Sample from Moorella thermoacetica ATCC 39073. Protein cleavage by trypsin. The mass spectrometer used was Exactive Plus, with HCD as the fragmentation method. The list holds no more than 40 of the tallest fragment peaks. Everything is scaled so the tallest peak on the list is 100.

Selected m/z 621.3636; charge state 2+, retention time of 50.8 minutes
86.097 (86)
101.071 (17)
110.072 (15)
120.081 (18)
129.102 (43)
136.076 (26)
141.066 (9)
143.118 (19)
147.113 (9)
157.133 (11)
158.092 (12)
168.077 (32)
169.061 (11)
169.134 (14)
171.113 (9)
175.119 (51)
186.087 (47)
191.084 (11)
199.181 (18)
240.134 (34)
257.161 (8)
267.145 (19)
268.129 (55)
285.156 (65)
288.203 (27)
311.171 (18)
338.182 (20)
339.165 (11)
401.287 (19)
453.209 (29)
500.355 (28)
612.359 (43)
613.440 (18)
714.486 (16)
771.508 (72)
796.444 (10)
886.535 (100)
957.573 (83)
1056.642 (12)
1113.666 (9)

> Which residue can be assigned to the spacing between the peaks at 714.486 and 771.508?
It works out to 57.022, which fits glycine (G) (residue mass 57.021).

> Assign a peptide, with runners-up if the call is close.
- QGVADGTIVILR, probability 0.99

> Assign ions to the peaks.
imm L/I	86.097
a1	101.071
internal VA-CO	143.118
a2	158.092
b2-H2O	168.077
b2-NH3	169.061
internal VA	171.113
y1	175.119
b2	186.087
a3	257.161
b3-H2O	267.145
b3-NH3	268.129
b3	285.156
y2	288.203
b4-H2O	338.182
b4-NH3	339.165
y3	401.287
b5-H2O	453.209
y4	500.355
precursor-H2O++	612.359
y5	613.440
y6	714.486
y7	771.508
y8	886.535
y9	957.573
y10	1056.642
y11	1113.666

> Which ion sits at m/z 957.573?
m/z 957.573 corresponds to y9, i.e. the last 9 residues (ADGTIVILR), charge 1+.

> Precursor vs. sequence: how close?
m/z calculated: 621.3642. Resulting error: -1.0 ppm.

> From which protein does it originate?
5-hydroxybenzimidazole synthase BzaA (bzaA, Q2RHR4), residues 32 to 43; the same sequence is also encoded elsewhere (other genes: 1).

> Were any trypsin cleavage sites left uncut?
Zero.